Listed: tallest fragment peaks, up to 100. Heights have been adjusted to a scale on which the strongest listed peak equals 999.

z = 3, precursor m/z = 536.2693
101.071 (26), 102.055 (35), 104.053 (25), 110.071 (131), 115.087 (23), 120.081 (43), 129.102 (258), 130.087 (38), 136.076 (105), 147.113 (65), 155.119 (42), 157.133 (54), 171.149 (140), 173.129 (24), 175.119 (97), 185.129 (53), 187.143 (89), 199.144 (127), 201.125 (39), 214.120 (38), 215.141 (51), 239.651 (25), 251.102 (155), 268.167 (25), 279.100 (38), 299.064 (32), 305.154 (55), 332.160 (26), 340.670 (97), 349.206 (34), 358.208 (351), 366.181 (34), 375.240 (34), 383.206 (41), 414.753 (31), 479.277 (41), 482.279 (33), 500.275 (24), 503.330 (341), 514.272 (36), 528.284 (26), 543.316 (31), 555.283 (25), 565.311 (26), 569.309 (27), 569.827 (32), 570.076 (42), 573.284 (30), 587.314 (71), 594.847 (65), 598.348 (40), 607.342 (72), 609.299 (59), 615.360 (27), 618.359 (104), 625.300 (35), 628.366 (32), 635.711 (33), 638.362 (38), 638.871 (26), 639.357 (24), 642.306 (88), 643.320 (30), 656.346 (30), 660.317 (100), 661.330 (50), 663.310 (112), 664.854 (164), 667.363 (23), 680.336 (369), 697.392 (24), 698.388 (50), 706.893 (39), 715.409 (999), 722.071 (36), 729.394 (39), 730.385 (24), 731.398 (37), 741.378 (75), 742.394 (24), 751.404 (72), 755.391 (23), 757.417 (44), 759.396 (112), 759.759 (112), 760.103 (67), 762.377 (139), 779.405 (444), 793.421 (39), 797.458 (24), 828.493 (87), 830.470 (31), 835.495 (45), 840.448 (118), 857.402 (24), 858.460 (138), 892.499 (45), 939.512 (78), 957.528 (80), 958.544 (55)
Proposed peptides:
1. DYDQARKDAANALR - high
Modified residues: none
Elemental formula: C66H107N23O24
Calculated monoisotopic mass: 1605.7859 Da
Precursor mass error: +0.1 ppm
Backbone bonds with an ion: 6 of 13
Protein match: Redoxin domain protein (Amuc_0260, B2UMF4)
Residues: 697-710
Organism: Akkermansia muciniphila
Observed mass: 1605.786 Da
Labelled peaks: 101.071 imm. Q, 136.076 imm. Y, 175.119 y1, 251.102 a2, 279.100 b2, 543.316 y10^2, 598.348 y11-H2O^2, 607.342 y11^2, 615.360 y6, 656.346 y12-NH3^2, 664.854 y12^2, 730.385 y7

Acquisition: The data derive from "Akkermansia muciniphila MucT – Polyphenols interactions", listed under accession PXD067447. The sample was prepared from Akkermansia muciniphila ATCC BAA-835. Sample conditions: strain: MucT (ATCC BAA-835); material: cells; medium: basal medium; treatment: vehicle control; time: 21 h. The proteins were cleaved with trypsin. Instrument and fragmentation method: Orbitrap Exploris 480, HCD.